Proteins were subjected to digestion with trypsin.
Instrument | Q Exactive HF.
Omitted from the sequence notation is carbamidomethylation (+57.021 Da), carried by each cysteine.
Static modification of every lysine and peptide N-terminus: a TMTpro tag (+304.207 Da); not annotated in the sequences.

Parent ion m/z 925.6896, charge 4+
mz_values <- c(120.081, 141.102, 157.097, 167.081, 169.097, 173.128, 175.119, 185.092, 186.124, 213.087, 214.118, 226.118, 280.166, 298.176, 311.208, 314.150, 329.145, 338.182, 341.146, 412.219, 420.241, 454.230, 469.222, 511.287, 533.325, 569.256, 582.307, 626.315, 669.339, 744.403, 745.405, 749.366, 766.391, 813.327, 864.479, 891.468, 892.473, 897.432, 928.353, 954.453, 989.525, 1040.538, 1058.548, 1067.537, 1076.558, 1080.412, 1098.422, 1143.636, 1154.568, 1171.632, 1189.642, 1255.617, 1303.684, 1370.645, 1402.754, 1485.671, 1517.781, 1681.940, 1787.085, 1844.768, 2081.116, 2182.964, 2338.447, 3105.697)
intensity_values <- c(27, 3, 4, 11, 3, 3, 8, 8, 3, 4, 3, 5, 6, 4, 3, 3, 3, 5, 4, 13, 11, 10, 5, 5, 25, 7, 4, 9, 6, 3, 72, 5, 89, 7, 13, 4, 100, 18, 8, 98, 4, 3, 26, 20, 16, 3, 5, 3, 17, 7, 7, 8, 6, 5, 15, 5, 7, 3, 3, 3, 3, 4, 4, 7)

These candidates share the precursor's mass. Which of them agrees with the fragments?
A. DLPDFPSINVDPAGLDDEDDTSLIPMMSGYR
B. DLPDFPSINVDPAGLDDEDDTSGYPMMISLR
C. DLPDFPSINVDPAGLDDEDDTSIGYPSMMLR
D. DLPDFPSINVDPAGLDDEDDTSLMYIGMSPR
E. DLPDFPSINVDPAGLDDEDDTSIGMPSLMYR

Selected: E, DLPDFPSINVDPAGLDDEDDTSIGMPSLMYR. The counts of b and y ions that match are 20 for A, 18 for B, 20 for C, 19 for D and 25 for E.

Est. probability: 99%
Assigned peaks: 175.119 is y1, 338.182 is y2, 469.222 is y3, 582.307 is y4, 669.339 is y5, 766.391 is y6, 897.432 is y7, 954.453 is y8, 1067.537 is y9, 1154.568 is y10, 1255.617 is y11, 1370.645 is y12, 1485.671 is y13, 1844.768 is y16, 2182.964 is y20, 420.241 is b1, 533.325 is b2, 745.405 is b4, 892.473 is b5, 989.525 is b6, 1076.558 is b7, 1189.642 is b8, 1303.684 is b9, 1402.754 is b10, 1517.781 is b11, 749.366 is y6-NH3, 1058.548 is b7-H2O, 1171.632 is b8-H2O, 864.479 is a5, 141.102 is int PA-CO, 157.097 is int PS-CO, 167.081 is int PS-H2O, 169.097 is int PA, 185.092 is int PS, 186.124 is int NV-CO, 213.087 is int PD, 214.118 is int NV, 226.118 is int PAG, 280.166 is int PSI-H2O, 298.176 is int PSI, 329.145 is int NVD, 341.146 is int DPAG, 412.219 is int PSIN, 454.230 is int PAGLD, 511.287 is int PSINV, 569.256 is int PAGLDD, 626.315 is int PSINVD, 120.081 is immonium F